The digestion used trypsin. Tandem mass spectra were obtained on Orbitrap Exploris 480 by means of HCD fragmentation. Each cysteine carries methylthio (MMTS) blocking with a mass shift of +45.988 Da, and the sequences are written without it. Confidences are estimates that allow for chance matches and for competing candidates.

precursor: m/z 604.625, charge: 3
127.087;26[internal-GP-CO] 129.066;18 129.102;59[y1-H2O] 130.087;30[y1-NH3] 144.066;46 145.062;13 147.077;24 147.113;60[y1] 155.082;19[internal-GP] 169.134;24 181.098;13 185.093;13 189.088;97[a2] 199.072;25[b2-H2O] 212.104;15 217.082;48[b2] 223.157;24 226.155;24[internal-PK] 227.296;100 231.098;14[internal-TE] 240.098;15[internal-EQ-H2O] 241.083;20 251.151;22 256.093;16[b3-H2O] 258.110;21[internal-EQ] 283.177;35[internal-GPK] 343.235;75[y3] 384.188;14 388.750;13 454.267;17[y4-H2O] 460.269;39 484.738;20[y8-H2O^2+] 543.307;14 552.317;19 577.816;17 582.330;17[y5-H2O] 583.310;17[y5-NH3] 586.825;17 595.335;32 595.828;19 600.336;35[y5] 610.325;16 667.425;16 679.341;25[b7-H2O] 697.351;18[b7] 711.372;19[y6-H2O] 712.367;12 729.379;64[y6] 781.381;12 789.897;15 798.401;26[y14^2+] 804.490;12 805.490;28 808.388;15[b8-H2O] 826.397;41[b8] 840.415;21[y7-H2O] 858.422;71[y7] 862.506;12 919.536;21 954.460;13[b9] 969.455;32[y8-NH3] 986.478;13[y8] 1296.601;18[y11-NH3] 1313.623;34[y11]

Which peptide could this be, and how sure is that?
DTGPKPTEQEEQEPVK
How sure: very high
Could also be: -